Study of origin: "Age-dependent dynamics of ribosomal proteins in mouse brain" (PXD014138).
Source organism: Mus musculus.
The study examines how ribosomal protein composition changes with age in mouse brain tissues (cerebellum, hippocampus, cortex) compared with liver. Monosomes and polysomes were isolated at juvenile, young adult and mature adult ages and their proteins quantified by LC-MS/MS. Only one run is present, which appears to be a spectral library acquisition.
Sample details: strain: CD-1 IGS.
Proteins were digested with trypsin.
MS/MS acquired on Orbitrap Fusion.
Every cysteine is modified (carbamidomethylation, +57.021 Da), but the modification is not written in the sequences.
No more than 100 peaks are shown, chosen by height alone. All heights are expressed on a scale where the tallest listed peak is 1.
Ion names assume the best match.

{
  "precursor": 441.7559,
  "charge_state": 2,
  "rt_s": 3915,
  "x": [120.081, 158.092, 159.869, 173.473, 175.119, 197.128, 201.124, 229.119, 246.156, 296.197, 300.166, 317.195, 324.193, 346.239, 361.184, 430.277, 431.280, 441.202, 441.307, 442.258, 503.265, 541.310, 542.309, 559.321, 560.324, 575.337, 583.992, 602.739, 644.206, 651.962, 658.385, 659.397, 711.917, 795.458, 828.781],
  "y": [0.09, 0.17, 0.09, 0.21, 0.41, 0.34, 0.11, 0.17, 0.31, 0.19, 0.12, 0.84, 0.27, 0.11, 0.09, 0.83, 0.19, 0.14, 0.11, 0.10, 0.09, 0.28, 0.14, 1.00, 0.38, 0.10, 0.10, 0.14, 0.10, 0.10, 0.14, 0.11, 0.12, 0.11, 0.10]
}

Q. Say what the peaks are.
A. y1 = 175.119; y2 = 246.156; y3 = 317.195; y4 = 430.277; y5 = 559.321; y6 = 658.385; b3 = 324.193; y1-NH3 = 158.092; y3-NH3 = 300.166; y5-H2O = 541.310; a2 = 197.128; a3 = 296.197; VE-CO internal = 201.124; VE internal = 229.119; y4 M+1 = 431.280; y5-H2O M+1 = 542.309; y5 M+1 = 560.324

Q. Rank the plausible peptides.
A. (pyro)-QLVEIAAR, 0.99

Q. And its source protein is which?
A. Voltage-dependent calcium channel subunit alpha-2/delta-1 (Cacna2d1, O08532), residues 77 to 84.